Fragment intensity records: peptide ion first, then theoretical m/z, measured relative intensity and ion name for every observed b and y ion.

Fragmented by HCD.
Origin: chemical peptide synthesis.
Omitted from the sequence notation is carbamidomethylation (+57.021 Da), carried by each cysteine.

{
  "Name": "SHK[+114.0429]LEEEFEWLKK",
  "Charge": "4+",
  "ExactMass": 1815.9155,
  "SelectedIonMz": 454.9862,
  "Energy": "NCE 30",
  "peaks": {"147.113": [69, "y1"],"225.098": [93, "b2"],"234.122": [6, "b3(2+)"],"275.208": [73, "y2"],"287.689": [21, "y4(2+)"],"290.664": [6, "b4(2+)"],"352.211": [9, "y5(2+)"],"355.185": [5, "b5(2+)"],"388.292": [61, "y3"],"425.745": [51, "y6(2+)"],"467.236": [8, "b3"],"484.228": [8, "b7(2+)"],"490.266": [21, "y7(2+)"],"554.787": [46, "y8(2+)"],"557.762": [6, "b8(2+)"],"574.371": [100, "y4"],"577.302": [6, "y12(3+)"],"580.320": [9, "b4"],"619.309": [22, "y9(2+)"],"622.283": [5, "b9(2+)"],"675.851": [11, "y10(2+)"],"703.414": [64, "y5"],"709.363": [7, "b5"],"850.482": [52, "y6"],"967.448": [11, "b7"],"979.525": [14, "y7"]}
}

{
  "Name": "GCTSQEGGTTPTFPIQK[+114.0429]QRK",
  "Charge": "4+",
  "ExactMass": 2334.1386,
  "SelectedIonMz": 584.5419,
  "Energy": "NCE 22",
  "peaks": {"218.059": [12, "b2"],"319.107": [4, "b3"],"452.930": [22, "y10(3+)"],"486.612": [6, "y11(3+)"],"506.307": [2, "y7(2+)"],"534.198": [3, "b5"],"579.841": [4, "y8(2+)"],"630.365": [3, "y9(2+)"],"663.240": [2, "b6"],"678.891": [100, "y10(2+)"],"706.703": [4, "y18(3+)"],"729.415": [15, "y11(2+)"],"777.283": [2, "b8"],"779.939": [4, "y12(2+)"],"808.449": [6, "y13(2+)"],"836.960": [9, "y14(2+)"],"878.331": [2, "b9"],"901.481": [3, "y15(2+)"],"979.379": [2, "b10"]}
}

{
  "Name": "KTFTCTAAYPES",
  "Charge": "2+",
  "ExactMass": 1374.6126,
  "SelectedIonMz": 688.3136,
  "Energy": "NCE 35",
  "peaks": {"106.050": [2, "y1"],"235.092": [7, "y2"],"332.145": [100, "y3"],"377.218": [2, "b3"],"405.694": [1, "b7(2+)"],"441.213": [1, "b8(2+)"],"478.266": [2, "b4"],"495.209": [8, "y4"],"638.297": [3, "b5"],"739.344": [3, "b6"],"810.381": [9, "b7"],"881.419": [28, "b8"],"1044.482": [22, "b9"]}
}

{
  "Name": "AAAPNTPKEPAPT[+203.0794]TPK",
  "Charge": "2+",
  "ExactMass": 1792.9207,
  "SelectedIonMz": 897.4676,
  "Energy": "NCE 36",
  "peaks": {"143.081": [24, "b2"],"147.113": [15, "y1"],"214.119": [4, "b3"],"244.166": [100, "y2"],"345.213": [16, "y3"],"526.262": [12, "b6"],"649.340": [5, "y4"],"880.452": [24, "b9"],"1048.542": [29, "b11"]}
}

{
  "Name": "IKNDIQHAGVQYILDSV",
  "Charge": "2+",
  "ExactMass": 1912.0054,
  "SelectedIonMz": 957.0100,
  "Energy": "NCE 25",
  "peaks": {"205.118": [8, "y2"],"242.186": [5, "b2"],"320.145": [3, "y3"],"433.229": [10, "y4"],"471.256": [8, "b4"],"546.313": [8, "y5"],"584.340": [5, "b5"],"602.825": [10, "b11(2+)"],"684.357": [56, "b12(2+)"],"709.377": [8, "y6"],"712.399": [8, "b6"],"740.899": [97, "b13(2+)"],"797.441": [69, "b14(2+)"],"837.435": [5, "y7"],"849.458": [10, "b7"],"854.954": [100, "b15(2+)"],"898.471": [46, "b16(2+)"],"900.468": [5, "y16(2+)"],"920.495": [15, "b8"],"977.516": [3, "b9"],"1076.585": [13, "b10"],"1201.621": [8, "y11"],"1204.643": [13, "b11"],"1367.707": [10, "b12"],"1480.791": [13, "b13"],"1593.875": [3, "b14"],"1671.834": [3, "y15"]}
}

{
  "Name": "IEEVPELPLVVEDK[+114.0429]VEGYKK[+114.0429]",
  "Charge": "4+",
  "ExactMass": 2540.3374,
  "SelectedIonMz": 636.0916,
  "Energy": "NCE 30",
  "peaks": {"243.134": [39, "b2"],"261.156": [21, "y1"],"369.693": [1, "y5(2+)"],"372.177": [52, "b3"],"389.251": [19, "y2"],"419.227": [2, "y6(2+)"],"471.245": [54, "b4"],"540.296": [21, "y7(2+)"],"552.314": [11, "y3"],"568.298": [10, "b5"],"577.981": [50, "y13(3+)"],"597.809": [11, "y8(2+)"],"609.336": [41, "y4"],"615.675": [2, "y14(3+)"],"662.331": [16, "y9(2+)"],"691.041": [29, "y16(3+)"],"697.340": [44, "b6"],"711.865": [46, "y10(2+)"],"724.063": [2, "y17(3+)"],"738.378": [50, "y5"],"761.399": [56, "y11(2+)"],"810.424": [39, "b7"],"817.941": [24, "y12(2+)"],"837.446": [23, "y6"],"852.956": [3, "b14(2+)"],"866.467": [100, "y13(2+)"],"907.477": [2, "b8"],"923.009": [9, "y14(2+)"],"987.531": [2, "y15(2+)"],"1020.561": [5, "b9"],"1036.057": [11, "y16(2+)"],"1079.584": [5, "y7"],"1194.611": [7, "y8"],"1323.654": [7, "y9"],"1422.722": [5, "y10"],"1521.791": [1, "y11"]}
}

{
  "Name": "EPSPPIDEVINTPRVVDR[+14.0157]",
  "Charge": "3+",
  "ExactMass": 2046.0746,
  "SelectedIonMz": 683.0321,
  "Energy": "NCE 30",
  "peaks": {"189.135": [13, "y1"],"227.103": [3, "b2"],"378.230": [1, "y6(2+)"],"428.754": [1, "y7(2+)"],"485.775": [3, "y8(2+)"],"542.317": [8, "y9(2+)"],"591.851": [11, "y10(2+)"],"656.373": [25, "y11(2+)"],"713.886": [70, "y12(2+)"],"770.428": [18, "y13(2+)"],"818.954": [100, "y14(2+)"],"867.481": [27, "y15(2+)"],"910.997": [23, "y16(2+)"]}
}

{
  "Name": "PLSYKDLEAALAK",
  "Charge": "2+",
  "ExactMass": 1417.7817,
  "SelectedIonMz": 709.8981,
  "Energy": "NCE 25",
  "peaks": {"147.113": [21, "y1"],"211.144": [35, "b2"],"218.150": [34, "y2"],"298.176": [27, "b3"],"331.234": [14, "y3"],"402.271": [7, "y4"],"461.239": [13, "b4"],"473.308": [16, "y5"],"473.748": [1, "b8(2+)"],"479.782": [6, "y9(2+)"],"509.266": [4, "b9(2+)"],"544.785": [27, "b10(2+)"],"561.314": [3, "y10(2+)"],"589.334": [19, "b5"],"601.327": [17, "b11(2+)"],"602.351": [8, "y6"],"604.830": [100, "y11(2+)"],"636.845": [10, "b12(2+)"],"661.372": [36, "y12(2+)"],"704.361": [10, "b6"],"715.435": [16, "y7"],"817.445": [5, "b7"],"830.462": [43, "y8"],"946.488": [13, "b8"],"958.557": [25, "y9"],"1017.525": [5, "b9"],"1088.562": [16, "b10"],"1121.620": [15, "y10"],"1201.646": [23, "b11"],"1208.652": [41, "y11"],"1272.683": [14, "b12"],"1321.736": [4, "y12"]}
}